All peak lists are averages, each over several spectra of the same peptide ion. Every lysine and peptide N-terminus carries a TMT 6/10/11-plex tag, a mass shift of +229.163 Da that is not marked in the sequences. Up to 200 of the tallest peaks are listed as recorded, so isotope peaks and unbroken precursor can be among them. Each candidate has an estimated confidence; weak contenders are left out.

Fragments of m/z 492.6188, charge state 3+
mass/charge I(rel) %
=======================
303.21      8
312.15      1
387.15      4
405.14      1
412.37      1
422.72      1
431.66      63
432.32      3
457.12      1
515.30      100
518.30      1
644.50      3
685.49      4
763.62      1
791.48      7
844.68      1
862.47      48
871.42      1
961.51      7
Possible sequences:
- TILSFAVPDQR - 0.99
Mods: only the fixed ones
Elemental formula: C64[13C]4H111N16[15N]O19
Monoisotopic mass: 1474.8347 Da
Matched intensity: 97%
Bonds covered: 5 of 10
Residues whose order the peaks leave open: T1-S4, P8-D9, Q10-R11
Fragment assignments:
303.21: y2
387.15: b5-18^2
431.66: b6^2
515.30: y4
644.50: b4
685.49: y6
791.48: b5
862.47: b6
961.51: b7

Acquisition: Sample: Zea mays. Method used for fragmentation: CID. Low-resolution MS/MS; allow 0.5 m/z on fragment masses.